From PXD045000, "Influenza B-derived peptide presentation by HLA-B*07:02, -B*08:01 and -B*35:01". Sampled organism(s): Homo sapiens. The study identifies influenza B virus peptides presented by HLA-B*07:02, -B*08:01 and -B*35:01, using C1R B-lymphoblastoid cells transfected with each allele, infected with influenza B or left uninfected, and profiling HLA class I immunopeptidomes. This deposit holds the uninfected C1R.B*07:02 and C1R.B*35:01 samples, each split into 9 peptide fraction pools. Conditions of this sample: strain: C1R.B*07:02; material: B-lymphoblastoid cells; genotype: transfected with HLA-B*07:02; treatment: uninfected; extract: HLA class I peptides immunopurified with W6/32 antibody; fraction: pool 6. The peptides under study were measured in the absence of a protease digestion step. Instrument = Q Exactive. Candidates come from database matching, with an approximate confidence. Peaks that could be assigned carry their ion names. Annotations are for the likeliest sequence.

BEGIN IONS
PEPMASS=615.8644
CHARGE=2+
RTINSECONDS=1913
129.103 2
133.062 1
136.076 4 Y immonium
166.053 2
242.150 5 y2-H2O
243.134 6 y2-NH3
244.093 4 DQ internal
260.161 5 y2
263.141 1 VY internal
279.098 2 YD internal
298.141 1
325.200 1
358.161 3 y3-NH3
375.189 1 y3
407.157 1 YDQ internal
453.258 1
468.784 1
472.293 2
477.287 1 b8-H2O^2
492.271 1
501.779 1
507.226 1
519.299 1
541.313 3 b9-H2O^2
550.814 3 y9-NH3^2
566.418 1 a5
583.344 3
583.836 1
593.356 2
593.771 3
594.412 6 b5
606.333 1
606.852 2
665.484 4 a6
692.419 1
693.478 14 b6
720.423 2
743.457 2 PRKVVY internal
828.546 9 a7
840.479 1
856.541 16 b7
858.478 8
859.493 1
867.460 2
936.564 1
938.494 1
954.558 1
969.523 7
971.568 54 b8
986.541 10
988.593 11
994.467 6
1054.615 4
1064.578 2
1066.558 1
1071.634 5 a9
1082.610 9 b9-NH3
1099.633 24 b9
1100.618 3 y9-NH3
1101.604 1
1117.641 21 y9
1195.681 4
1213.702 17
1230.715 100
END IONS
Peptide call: IPRKVVYDQL (99%)
Mods: none
Bonds covered: 6 of 9
Source protein: Phosphofurin acidic cluster sorting protein 1 (PACS1, Q6VY07)